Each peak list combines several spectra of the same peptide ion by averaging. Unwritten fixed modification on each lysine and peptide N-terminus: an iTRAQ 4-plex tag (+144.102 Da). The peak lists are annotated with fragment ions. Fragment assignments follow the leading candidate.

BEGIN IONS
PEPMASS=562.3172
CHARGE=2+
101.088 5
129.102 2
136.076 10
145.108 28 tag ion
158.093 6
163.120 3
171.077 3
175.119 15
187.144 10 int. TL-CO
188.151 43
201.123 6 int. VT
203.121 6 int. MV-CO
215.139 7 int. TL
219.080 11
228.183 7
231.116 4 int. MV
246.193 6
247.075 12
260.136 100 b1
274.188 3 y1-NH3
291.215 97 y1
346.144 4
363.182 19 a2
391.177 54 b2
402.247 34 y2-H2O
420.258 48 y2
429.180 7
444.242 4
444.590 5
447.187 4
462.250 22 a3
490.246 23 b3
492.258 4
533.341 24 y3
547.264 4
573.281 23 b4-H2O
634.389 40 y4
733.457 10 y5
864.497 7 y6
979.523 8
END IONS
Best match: DMVTLEK (0.99)
PTMs: only the fixed ones
Calculated monoisotopic mass: 1122.6198 Da
From protein: Protein HIGH CHLOROPHYLL FLUORESCENCE PHENOTYPE 244, chloroplastic (HCF244, O65502)
Protein positions: 362-368
Protein's organism: Arabidopsis thaliana

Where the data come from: Species of origin: Arabidopsis thaliana. Frag. method: HCD.